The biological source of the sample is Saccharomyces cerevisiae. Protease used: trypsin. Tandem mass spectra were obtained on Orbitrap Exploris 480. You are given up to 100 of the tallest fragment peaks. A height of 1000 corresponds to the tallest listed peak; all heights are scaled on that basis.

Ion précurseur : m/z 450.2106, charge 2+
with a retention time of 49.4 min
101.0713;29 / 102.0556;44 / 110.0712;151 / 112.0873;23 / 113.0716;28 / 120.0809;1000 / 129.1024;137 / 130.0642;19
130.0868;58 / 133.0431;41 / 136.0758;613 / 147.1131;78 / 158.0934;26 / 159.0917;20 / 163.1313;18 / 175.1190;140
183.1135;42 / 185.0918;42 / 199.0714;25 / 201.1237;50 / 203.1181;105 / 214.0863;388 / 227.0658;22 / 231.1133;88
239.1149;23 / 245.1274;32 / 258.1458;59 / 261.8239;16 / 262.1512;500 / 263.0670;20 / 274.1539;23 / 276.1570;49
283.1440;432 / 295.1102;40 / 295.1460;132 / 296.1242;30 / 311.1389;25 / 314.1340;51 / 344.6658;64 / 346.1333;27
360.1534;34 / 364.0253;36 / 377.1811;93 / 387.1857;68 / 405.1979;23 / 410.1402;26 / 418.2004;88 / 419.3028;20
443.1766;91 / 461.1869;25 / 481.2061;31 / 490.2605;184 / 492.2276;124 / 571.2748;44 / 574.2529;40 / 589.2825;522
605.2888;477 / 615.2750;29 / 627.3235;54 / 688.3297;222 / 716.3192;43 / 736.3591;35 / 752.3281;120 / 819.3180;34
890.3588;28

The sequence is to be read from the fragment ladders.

The precursor appears at m/z 450.2106 with charge 2+; its neutral mass is 898.407 Da.

y fragments, read from the C-terminus, starting with one water and one proton (19.018):
y1 147.1131: +128.0953 = K
y2 276.1570: +129.0439 = E
y3 405.1979: +129.0409 = E
y4 492.2276: +87.0297 = S
y5 589.2825: +97.0549 = P
y6 736.3591: +147.0766 = F
Taking the last y ion from MH+ leaves 163.05 = Y

Record: peptide YFPSEEK, matched; mass 898.407 Da, calculated.

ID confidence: high
Peak annotations: imm. F (120.0809), imm. Y (136.0758), y5 (589.2825), a2 (283.1440), y1-H2O (129.1024), y5++ (295.1460), y4 (492.2276), internal-PSEE (443.1766), y1 (147.1131), y3-H2O (387.1857), y2-H2O (258.1458), y1-NH3 (130.0868), internal-PSE (314.1340), y2 (276.1570), y5-H2O (571.2748), imm. E (102.0556), internal-PS (185.0918), y6 (736.3591), internal-FP (245.1274), internal-PSE-H2O (296.1242), b2 (311.1389), y3 (405.1979)
Probable second peptide in the scan: FM[+15.9949]DIDSR (2+), giving y1 (175.1190), y2 (262.1512), b2 (295.1102), y3 (377.1811), b3 (410.1402), y4 (490.2605), y5 (605.2888), y6 (752.3281)